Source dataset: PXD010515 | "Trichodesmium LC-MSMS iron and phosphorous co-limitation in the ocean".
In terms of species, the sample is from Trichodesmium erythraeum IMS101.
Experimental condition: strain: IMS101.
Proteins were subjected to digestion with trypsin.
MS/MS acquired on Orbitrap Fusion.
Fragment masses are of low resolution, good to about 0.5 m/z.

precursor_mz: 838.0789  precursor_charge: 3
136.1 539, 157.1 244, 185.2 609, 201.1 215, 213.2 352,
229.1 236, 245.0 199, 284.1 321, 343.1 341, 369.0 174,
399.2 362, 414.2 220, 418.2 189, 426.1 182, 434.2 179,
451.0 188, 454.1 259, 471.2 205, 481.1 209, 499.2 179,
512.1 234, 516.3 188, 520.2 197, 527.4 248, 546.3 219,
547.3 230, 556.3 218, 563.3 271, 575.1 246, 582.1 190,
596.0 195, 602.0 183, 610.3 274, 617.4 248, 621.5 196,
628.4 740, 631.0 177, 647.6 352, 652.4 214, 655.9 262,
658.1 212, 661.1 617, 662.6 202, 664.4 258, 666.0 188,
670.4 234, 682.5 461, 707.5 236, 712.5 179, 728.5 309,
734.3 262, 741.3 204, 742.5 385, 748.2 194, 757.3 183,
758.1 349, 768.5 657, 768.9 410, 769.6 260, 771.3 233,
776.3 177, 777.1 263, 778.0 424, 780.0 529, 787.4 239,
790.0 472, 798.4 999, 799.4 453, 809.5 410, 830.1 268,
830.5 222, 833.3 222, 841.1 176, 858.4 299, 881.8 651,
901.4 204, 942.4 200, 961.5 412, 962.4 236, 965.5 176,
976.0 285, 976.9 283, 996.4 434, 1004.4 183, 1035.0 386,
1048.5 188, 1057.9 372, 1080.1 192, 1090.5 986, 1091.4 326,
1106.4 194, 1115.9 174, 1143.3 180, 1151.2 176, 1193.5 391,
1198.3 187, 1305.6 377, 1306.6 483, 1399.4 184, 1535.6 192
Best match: VIADYGNDETESKEYAVTLAPAR, probability 0.99
Modifications: none; Molecular formula: C109H170N28O40; Mass error: +0.8 ppm; Cleavages seen: 14 of 22; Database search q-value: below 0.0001; Source protein: ATPase (AAA+ superfamily)-like (Tery_3115, Q10ZS6); Residues: 895-917; Protein's organism: Trichodesmium erythraeum
Peak identities:
343.1,y3 +PAR
414.2,y4 +A
628.4,y6 +TL
798.4,y8 +AV
961.5,y9 +Y
1090.5,y10 +E
1305.6,y12 +SK
1535.6,y14 +TE
768.5,y14 2+
833.3,y15 2+ +E
976.0,y18 2+ +GND
1057.9,y19 2+ +Y
213.2,b2 +VI
284.1,b3 +A
399.2,b4 +D
647.6,b12 2+
776.3,b14 2+ +KE
157.1,y1-H2O
229.1,y2-NH3
185.2,a2
610.3,y11 2+ or y6-H2O
136.1,Imm-Y
799.4,y8 isotope
962.4,y9 isotope
1091.4,y10 isotope